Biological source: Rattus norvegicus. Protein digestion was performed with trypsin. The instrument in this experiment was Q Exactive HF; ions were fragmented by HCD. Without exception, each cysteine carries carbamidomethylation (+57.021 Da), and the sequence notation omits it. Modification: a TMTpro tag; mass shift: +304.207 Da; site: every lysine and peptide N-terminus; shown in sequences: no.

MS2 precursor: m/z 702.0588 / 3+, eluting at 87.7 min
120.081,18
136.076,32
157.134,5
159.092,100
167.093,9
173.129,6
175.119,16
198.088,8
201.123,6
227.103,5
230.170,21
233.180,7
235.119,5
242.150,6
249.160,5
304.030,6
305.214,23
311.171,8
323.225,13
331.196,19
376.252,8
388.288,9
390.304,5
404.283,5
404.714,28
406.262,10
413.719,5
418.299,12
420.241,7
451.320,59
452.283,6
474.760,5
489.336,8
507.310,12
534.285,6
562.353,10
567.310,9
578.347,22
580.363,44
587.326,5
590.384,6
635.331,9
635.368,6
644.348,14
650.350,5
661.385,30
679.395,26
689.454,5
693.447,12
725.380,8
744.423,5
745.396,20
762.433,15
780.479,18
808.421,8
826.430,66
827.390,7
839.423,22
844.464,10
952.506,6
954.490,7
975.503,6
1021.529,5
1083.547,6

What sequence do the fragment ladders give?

A precursor at m/z 702.0588 with charge 3+ means a neutral mass of 2103.155 Da.

y ladder (C-terminus first), start = water + proton (19.018):
y1 451.320: +432.302 = K(+304.21)
y2 580.363: +129.043 = E
y3 693.447: +113.084 = L/I
y4 780.479: +87.032 = S
Subtract the last y ion from the whole peptide (MH+): 1323.68 = a stretch that the mass alone does not identify

b fragments, read from the N-terminus, starting with one proton (1.007):
b1 406.262: +405.255 = T with the terminal +304.21
b2 507.310: +101.048 = T
b3 578.347: +71.037 = A
b4 679.395: +101.048 = T
b5 826.430: +147.035 = M(+15.99)
b7 1083.547: +257.117 = a gap (could be A + W, or E + Q, in either order)

Given the precursor mass, the b ion at 1083.547 and the y ion at 780.479 break bonds that are 241.14 apart: a gap (could be L/I + Q, in either order)

Reading, N- to C-terminus: TTATM(ox)[gap 257.117][gap 241.14]SLEK (unresolved stretches are given as masses). Any L could be I.

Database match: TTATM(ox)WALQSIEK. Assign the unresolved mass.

Gap 257.117 -> WA (257.116)
Gap 241.14 -> LQ (241.143)
Whole peptide: calculated 2103.153 Da, measured 2103.155.

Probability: 99%
Annotated peaks: 159.092 is imm W | 173.129 is int. SI-CO | 201.123 is int. SI | 242.150 is int. LQ | 305.214 is intact tag | 406.262 is b1 | 451.320 is y1 | 507.310 is b2 | 562.353 is y2-H2O | 578.347 is b3 | 580.363 is y2 | 661.385 is b4-H2O | 679.395 is b4 | 693.447 is y3 | 762.433 is b5-CH4SO | 780.479 is y4 | 808.421 is b5-H2O | 826.430 is b5 | 1083.547 is b7